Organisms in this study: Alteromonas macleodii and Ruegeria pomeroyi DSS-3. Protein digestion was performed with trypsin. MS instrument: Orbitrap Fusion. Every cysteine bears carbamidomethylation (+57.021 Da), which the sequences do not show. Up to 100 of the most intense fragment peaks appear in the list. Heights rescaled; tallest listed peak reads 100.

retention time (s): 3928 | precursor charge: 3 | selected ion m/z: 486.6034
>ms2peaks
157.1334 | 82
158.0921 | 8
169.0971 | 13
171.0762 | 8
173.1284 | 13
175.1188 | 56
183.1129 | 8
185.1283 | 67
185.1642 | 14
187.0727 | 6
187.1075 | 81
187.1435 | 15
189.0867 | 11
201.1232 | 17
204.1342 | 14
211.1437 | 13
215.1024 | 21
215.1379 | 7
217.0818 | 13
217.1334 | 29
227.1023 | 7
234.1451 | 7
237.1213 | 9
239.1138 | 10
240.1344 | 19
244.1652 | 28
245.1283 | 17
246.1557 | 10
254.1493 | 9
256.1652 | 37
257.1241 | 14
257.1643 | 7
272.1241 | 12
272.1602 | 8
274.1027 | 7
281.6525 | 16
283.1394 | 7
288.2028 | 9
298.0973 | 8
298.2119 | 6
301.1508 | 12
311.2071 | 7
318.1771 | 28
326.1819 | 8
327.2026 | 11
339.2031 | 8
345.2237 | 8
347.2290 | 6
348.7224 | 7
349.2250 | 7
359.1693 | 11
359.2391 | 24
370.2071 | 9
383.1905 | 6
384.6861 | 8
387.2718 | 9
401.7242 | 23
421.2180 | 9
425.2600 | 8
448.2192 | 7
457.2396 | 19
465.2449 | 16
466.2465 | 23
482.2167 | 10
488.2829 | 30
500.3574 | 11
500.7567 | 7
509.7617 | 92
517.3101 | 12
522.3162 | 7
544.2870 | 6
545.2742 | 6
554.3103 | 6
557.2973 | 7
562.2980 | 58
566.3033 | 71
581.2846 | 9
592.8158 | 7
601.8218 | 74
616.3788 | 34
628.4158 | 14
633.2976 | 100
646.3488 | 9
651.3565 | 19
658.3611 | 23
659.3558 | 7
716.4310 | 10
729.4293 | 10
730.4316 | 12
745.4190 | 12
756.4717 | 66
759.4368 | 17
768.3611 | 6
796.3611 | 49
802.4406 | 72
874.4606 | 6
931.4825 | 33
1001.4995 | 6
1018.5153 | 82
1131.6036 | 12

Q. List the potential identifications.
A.
* AALALSEGEKEALR [almost certain]

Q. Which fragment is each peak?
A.
y1: 175.1188
y2: 288.2028
y3: 359.2391
y4: 488.2829
y5: 616.3788
y6: 745.4190
y7: 802.4406
y7^2: 401.7242
y8: 931.4825
y8^2: 466.2465
y9: 1018.5153
y9^2: 509.7617
y10: 1131.6036
y10^2: 566.3033
y11^2: 601.8218
y12^2: 658.3611
b3: 256.1652
b4: 327.2026
y1-NH3: 158.0921
y8-H2O^2: 457.2396
y9-H2O^2: 500.7567
y10-H2O^2: 557.2973
y11-H2O^2: 592.8158
internal-ALS-H2O: 254.1493
internal-ALS: 272.1602
internal-SEG: 274.1027
internal-LAL: 298.2119
Likely co-fragmented peptide: TYRPDYVPFNGK, charge 3, m/z 486.25; its peaks: y2 204.1342, y3 318.1771, b3 421.2180, y4 465.2449, y5 562.2980, b5 633.2976, b6 796.3611